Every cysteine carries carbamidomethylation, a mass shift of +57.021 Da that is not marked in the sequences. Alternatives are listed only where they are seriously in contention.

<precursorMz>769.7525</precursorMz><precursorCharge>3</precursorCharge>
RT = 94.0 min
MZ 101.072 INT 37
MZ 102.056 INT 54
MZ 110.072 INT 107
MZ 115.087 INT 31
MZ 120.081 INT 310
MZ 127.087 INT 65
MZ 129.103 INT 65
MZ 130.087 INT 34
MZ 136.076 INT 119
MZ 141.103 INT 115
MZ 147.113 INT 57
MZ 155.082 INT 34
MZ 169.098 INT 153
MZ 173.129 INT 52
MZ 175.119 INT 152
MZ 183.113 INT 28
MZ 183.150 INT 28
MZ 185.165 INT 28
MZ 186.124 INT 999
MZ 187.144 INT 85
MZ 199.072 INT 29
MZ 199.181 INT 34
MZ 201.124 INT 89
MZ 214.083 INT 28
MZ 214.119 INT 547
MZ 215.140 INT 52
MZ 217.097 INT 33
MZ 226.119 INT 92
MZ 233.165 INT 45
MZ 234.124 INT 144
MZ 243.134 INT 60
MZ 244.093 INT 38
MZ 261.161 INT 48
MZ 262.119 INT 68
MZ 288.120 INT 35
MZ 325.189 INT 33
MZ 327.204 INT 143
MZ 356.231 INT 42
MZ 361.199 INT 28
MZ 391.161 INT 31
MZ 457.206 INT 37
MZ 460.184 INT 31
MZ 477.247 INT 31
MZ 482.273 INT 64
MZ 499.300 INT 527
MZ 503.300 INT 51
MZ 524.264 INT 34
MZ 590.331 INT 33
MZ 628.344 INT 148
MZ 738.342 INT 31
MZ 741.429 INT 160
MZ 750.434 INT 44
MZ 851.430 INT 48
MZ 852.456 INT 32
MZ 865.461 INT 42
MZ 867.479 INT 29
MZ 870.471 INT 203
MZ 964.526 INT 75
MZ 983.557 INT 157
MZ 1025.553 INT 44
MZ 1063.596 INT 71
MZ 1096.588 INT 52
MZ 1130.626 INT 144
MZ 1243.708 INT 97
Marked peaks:
186.124  a2
214.119  b2
499.300  y4
120.081  immonium F
870.471  y7
741.429  y6
983.557  y8
175.119  y1
628.344  y5
1130.626  y9
327.204  b3
1243.708  y10
226.119  int(PQ)
201.124  int(IS)
482.273  y4-NH3
243.134  int(LE)
102.056  immonium E
215.140  int(LE-CO)
173.129  int(IS-CO)
503.300  int(FK(gg)L)
261.161  int(LF)
233.165  int(LF-CO)
356.231  int(K(gg)L)
101.072  immonium Q
524.264  b9-NH3 2+
325.189  int(PQV)
590.331  int(SFK(gg)L)
852.456  y7-H2O
477.247  int(SFK(gg))
183.113  int(IS-H2O)
Assignment: NVISSSSFK(gg)LFLELEPQVR
Match probability: 0.99
Precursor error: +3.7 ppm; Bonds covered: 10 of 18; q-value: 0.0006; From protein: COP9 signalosome complex subunit 1 (GPS1, Q13098); Residues: 309-327; Species: Homo sapiens; Observed mass: 2306.236 Da; Residues the ladder does not order: N1-V2, S4-K9, P16-V18
Probably mixed in: NFESLSEAFSVASAAAVLSHNR, 3+, precursor 769.72. Ions: b2 262.119, b3 391.161, y8 867.479, y10 1025.553, y11 1096.588

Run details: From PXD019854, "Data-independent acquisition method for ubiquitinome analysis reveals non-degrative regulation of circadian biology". The biological source of the sample is Homo sapiens. Experimental condition: strain: U2OS; material: cells; treatment: MG132 (proteasome inhibitor); dose: 10 µM; time: 4 h; medium: DMEM with 10% fetal bovine serum; extract: diGly (K-ε-GG) antibody enrichment; fraction: pool P2. Proteolytic enzyme: trypsin. Mass spectrometer Q Exactive, fragmentation HCD.